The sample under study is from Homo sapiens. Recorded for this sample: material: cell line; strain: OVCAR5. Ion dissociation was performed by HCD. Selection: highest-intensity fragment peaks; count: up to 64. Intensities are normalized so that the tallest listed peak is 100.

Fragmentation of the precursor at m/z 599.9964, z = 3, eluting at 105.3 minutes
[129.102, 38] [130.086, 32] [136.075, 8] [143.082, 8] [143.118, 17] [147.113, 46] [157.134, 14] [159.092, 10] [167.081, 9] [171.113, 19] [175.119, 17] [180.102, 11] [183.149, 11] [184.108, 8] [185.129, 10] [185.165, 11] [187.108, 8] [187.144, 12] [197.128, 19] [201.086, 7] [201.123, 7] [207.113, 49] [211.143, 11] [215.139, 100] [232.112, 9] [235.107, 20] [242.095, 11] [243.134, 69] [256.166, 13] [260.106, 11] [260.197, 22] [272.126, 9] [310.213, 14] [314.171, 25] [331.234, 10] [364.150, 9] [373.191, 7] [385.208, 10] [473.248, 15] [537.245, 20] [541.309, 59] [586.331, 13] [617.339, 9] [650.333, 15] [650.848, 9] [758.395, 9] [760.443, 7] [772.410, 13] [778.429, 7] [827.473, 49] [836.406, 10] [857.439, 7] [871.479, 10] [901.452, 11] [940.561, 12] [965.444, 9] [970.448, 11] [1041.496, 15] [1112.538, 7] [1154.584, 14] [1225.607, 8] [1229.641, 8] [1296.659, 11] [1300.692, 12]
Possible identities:
- LEAAIADAEQRGELAIK - 99%
PTMs: none
Theoretical neutral mass: 1796.9632 Da
Backbone bonds with an ion: 9 of 16
Species: Homo sapiens
Precursor neutral mass: 1796.967 Da
Ion assignments:
- y1, 147.113
- y2, 260.197
- y3, 331.234
- y11, 1229.641
- y12, 1300.692
- y12^2+, 650.848
- y15^2+, 778.429
- b2, 243.134
- b3, 314.171
- b4, 385.208
- b12, 1225.607
- y1-18, 129.102
- y1-17, 130.086
- a2, 215.139
- internal AAI, 256.166
- internal EAA, 272.126
Probable co-eluting peptide: QMLPLNTNIR/2 at m/z 600.33, with y1 175.119, b2 260.106, b3 373.191, y5 617.339, y7 827.473, y8 940.561